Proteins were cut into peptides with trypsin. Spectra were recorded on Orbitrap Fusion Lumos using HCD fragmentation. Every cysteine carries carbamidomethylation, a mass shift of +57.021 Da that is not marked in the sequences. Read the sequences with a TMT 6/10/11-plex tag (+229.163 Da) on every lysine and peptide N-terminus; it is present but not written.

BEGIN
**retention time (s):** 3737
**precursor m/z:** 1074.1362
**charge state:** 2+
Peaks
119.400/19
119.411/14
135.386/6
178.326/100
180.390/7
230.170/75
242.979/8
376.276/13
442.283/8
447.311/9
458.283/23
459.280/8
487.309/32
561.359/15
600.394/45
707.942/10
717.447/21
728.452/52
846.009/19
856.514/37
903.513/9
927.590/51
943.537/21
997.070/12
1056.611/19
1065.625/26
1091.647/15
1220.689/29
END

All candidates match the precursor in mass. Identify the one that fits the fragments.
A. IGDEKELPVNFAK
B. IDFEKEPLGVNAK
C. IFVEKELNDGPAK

Result: B, IDFEKEPLGVNAK. The matched b and y ions number 2 for A, 9 for B and 3 for C.

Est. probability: 0.99
Explained peaks: 376.28 y1, 447.31 y2, 561.36 y3, 717.45 y5, 927.59 y7, 1056.61 y8, 458.28 b2, 1091.65 b5, 1220.69 b6, 1065.63 precursor-NH3++, 230.17 tag ion